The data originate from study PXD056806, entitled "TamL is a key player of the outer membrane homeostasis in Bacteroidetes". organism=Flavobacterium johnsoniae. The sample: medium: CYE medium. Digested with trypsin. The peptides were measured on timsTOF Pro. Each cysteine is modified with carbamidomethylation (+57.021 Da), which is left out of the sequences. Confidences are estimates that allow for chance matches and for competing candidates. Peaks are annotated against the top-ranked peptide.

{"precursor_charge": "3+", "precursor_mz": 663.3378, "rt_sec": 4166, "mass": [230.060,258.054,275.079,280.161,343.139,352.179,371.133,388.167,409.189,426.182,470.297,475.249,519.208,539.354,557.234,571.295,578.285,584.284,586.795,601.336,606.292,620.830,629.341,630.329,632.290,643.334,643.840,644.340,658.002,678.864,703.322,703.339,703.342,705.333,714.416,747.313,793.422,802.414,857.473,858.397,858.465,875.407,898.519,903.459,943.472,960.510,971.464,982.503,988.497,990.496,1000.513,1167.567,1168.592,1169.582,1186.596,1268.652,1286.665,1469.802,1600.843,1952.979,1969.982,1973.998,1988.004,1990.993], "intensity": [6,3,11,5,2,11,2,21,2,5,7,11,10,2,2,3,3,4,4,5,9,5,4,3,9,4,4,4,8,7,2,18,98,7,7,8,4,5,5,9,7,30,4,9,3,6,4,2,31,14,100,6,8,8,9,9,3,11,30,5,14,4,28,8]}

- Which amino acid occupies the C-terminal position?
  Lysine, symbol K.

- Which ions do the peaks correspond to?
  b2-NH3 (258.05) | b2 (275.08) | y6++ (352.18) | b3-NH3 (371.13) | b3 (388.17) | LDKI internal (470.30) | y4 (475.25) | b4 (519.21) | y5 (606.29) | b5 (632.29) | b11++ (643.33) | b11++ M+1 (643.84) | b11++ M+2 (644.34) | y12++ (678.86) | y6 (703.34) | b6 (747.31) | y7 (802.41) | y15++ (857.47) | b7 (875.41) | y8 (903.46) | b8-NH3 (971.46) | y9-H2O (982.50) | b8 (988.50) | y9 (1000.51) | b10-H2O (1168.59) | b10-NH3 (1169.58) | b10 (1186.60) | b11-NH3 (1268.65) | y13 (1469.80) | y14 (1600.84) | precursor (1988.00)

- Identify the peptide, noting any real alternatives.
  CNLMLDKIPTVPMAQEK - 0.99

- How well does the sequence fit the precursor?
  The theoretical value, m/z 663.3386, yields a relative error of -1.3 ppm.

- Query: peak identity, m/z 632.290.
  At m/z 632.290 the ion is b5, which denotes the first 5 residues (CNLML), charge 1+.